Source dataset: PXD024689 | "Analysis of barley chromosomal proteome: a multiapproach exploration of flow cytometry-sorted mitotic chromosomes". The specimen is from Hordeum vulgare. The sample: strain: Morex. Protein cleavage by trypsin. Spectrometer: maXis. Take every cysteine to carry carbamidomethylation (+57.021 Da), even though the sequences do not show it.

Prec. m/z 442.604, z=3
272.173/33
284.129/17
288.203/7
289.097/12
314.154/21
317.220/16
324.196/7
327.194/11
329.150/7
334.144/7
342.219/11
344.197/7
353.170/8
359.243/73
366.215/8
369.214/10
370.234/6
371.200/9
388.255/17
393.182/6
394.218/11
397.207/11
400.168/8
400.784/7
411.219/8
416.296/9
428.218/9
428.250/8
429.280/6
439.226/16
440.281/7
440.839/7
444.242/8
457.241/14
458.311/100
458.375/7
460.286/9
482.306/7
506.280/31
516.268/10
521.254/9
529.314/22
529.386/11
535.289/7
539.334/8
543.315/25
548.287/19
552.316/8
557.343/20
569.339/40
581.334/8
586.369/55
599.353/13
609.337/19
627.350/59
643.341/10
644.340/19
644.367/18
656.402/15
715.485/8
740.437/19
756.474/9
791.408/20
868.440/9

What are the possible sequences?
KAQELGLQVLAR (prob. 99%)

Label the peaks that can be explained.
m/z 329.15: int. AQE
m/z 342.22: y3-17
m/z 359.24: y3
m/z 428.22: int. QELG
m/z 439.23: b4-18
m/z 457.24: b4
m/z 458.31: y4
m/z 552.32: b5-18
m/z 569.34: y5-17
m/z 586.37: y5
m/z 599.35: y11(2+)
m/z 609.34: b6-18
m/z 627.35: b6
m/z 740.44: b7
m/z 756.47: y7